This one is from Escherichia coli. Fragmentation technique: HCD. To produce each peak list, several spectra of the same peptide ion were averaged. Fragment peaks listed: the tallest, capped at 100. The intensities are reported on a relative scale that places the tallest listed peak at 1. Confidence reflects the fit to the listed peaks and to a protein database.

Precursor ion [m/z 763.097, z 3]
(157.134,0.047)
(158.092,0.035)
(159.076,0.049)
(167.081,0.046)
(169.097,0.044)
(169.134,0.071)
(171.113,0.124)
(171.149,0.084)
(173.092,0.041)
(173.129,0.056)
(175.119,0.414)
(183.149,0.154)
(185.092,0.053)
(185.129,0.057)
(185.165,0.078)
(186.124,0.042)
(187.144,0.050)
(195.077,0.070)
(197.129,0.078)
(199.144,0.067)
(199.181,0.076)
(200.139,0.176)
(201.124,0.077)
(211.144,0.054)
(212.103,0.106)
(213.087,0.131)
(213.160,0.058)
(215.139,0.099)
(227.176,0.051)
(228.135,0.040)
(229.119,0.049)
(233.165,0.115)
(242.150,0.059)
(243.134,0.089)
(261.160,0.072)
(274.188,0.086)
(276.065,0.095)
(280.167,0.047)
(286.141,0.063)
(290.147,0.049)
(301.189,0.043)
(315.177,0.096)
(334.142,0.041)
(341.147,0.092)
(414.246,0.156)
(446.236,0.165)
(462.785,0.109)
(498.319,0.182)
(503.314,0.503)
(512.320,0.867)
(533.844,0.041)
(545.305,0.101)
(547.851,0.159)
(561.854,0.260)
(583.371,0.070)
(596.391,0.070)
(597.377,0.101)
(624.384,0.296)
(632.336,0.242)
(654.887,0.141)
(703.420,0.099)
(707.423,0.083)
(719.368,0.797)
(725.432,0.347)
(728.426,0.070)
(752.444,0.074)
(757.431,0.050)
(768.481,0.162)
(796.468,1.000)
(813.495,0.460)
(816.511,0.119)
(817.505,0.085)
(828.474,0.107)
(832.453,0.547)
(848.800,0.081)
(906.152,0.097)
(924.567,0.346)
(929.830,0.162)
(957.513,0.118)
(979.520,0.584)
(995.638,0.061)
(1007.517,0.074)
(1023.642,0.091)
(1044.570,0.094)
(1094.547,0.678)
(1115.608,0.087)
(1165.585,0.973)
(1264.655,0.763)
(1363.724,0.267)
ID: SARVPITAKVVADFLSSVGVDR
Confidence: 0.99
Theoretical neutral mass: 2286.2696 Da | Matched intensity: 77% | Order not shown by the fragments: S1-A2, P5-I6, G19-V20
Peak labels: b3++ = 158.092, b2+ = 159.076, internal-VP-CO = 169.134, internal-VA = 171.113, internal-VV-CO = 171.149, internal-TA = 173.092, internal-LS-CO = 173.129, y1+ = 175.119, internal-PI-CO = 183.149, internal-IT-CO = 187.144, internal-VP = 197.129, internal-VV = 199.144, internal-AK = 200.139, internal-LS = 201.124, internal-PI = 211.144, internal-IT = 215.139, internal-FL-CO = 233.165, internal-FL = 261.160, internal-VAD = 286.141, y2+ = 290.147, internal-TAK = 301.189, b3+ = 315.177, internal-ADF = 334.142, b4+ = 414.246, y4+ = 446.236, b9++ = 462.785, b10-H2O++ = 503.314, b10++ = 512.320, y5+ = 545.305, b11++ = 561.854, a6+ = 596.391, b12++ = 597.377, b6+ = 624.384, y6+ = 632.336, b13++ = 654.887, b7-H2O+ = 707.423, y7+ = 719.368, b7+ = 725.432, b14++ = 728.426, a8+ = 768.481, b8+ = 796.468, b16++ = 828.474, y8+ = 832.453, b9+ = 924.567, y9+ = 979.520, y10+ = 1094.547, y11+ = 1165.585, y12+ = 1264.655, y13+ = 1363.724